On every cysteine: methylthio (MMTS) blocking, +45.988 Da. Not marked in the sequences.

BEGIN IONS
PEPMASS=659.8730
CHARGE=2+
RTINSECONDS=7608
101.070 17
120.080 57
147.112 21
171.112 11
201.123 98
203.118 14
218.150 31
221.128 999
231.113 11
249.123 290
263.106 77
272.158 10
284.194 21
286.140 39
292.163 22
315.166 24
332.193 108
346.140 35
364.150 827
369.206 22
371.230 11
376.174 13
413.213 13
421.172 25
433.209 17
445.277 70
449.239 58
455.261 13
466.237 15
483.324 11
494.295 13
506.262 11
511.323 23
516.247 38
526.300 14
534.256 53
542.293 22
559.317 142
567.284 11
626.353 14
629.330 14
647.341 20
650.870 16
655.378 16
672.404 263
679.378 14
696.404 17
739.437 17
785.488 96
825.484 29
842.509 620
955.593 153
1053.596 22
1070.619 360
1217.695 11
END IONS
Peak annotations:
m/z 120.080: imm. F
m/z 147.112: y1
m/z 171.112: IG internal
m/z 201.123: y2-NH3
m/z 218.150: y2
m/z 221.128: a2
m/z 231.113: b2-H2O
m/z 249.123: b2
m/z 286.140: DIG internal
m/z 315.166: y3-NH3
m/z 332.193: y3
m/z 346.140: b3-H2O
m/z 364.150: b3
m/z 413.213: NLNA internal
m/z 433.209: FDIG internal
m/z 445.277: y4
m/z 455.261: LNLN internal
m/z 506.262: a5
m/z 516.247: b5-H2O
m/z 534.256: b5
m/z 542.293: y5-NH3
m/z 559.317: y5
m/z 629.330: b6-H2O
m/z 647.341: b6
m/z 650.870: precursor-H2O^2+
m/z 655.378: y6-NH3
m/z 672.404: y6
m/z 785.488: y7
m/z 825.484: y8-NH3
m/z 842.509: y8
m/z 955.593: y9
m/z 1053.596: y10-NH3
m/z 1070.619: y10
m/z 1217.695: y11
First choice: TFDIGILNLNAK [0.99]
Modifications: none
Explained intensity: 91%
From protein: Transthyretin-like family protein (HPBE_LOCUS18023, A0A183G854)
Protein's organism: Heligmosomoides polygyrus
Observed mass: 1317.731 Da

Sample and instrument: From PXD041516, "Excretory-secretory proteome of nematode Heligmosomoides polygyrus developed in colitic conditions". The sample is from Heligmosomoides polygyrus bakeri. Proteins were proteolysed with trypsin. Measured on LTQ Orbitrap Elite.